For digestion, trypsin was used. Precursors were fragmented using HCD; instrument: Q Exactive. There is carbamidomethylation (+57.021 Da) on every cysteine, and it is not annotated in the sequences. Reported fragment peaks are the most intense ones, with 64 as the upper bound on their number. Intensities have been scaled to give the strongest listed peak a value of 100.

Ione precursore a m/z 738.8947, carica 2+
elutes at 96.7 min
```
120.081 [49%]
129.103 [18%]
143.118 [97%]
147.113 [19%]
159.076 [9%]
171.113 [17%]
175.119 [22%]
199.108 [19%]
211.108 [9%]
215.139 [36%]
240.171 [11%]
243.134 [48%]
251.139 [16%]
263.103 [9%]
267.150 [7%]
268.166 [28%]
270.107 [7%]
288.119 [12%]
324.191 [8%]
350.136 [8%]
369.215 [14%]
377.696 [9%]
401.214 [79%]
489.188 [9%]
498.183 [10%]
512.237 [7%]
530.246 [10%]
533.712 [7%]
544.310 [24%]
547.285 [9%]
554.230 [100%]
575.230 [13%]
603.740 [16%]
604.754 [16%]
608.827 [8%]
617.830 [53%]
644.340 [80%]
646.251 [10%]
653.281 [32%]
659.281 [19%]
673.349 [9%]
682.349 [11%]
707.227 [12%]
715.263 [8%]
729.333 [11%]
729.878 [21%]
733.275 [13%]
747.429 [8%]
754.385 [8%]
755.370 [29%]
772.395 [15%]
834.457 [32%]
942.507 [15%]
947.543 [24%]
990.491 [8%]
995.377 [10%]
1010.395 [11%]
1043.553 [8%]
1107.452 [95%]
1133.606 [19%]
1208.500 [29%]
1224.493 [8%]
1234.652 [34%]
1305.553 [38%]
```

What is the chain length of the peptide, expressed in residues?
13 residues in total.

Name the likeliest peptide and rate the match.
{"LETGELSTEELKK": 0.99}

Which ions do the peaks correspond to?
147.11  y1 +K
747.43  y6
834.46  y7 +S
947.54  y8 +L
1133.61  y10 +GE
1234.65  y11 +T
617.83  y11²⁺
682.35  y12²⁺ +E
243.13  b2 +LE
530.25  b5 +TGE
129.10  y1-H2O
608.83  y11-H2O²⁺
673.35  y12-H2O²⁺
512.24  b5-H2O
215.14  a2
270.11  internal ETG-H2O
288.12  internal ETG

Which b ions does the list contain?
b2 and b5.